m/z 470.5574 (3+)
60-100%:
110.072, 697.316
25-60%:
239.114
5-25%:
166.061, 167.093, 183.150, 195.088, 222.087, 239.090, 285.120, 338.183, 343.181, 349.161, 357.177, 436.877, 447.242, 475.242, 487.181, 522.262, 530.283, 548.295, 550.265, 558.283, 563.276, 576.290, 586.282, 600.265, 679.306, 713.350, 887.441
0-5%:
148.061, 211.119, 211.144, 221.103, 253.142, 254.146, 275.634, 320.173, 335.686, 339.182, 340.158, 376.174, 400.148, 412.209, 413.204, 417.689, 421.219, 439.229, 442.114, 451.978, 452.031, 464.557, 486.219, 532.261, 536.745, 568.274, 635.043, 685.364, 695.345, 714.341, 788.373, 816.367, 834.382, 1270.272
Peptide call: THVTHHPLSDHE
Assignment confidence: possible, 50%
Also possible: THVTHHPISDHE (possible, 50%)
I/L variants: identical fragment masses.
Precursor neutral mass: 1408.650 Da
Ions assigned (best match): y1 148.061, y2 285.120, y3 400.148, y4 487.181, y5 600.265, y6 697.316, y6^2+ 349.161, y7 834.382, y7^2+ 417.689, y8^2+ 486.219, y9^2+ 536.745, y10^2+ 586.282, y11^3+ 436.877, b2 239.114, b3 338.183, b4 439.229, b5 576.290, b6 713.350, b6^2+ 357.177, b10^2+ 563.276, y6-18 679.306, y6-18^2+ 340.158, y7-18 816.367, b2-18 221.103, b3-18 320.173, b4-18 421.219, b5-18 558.283, b6-18 695.345, a2 211.119, a5 548.295, p-18^3+ 464.557, int. PL-28 183.150, int. PL 211.144, int. THH 376.174, int. PLSD 413.204, int. HVTH 475.242, int. PLSDH 550.265, Imm-H 110.072

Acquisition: Species of origin: Homo sapiens. The fragmentation method was HCD.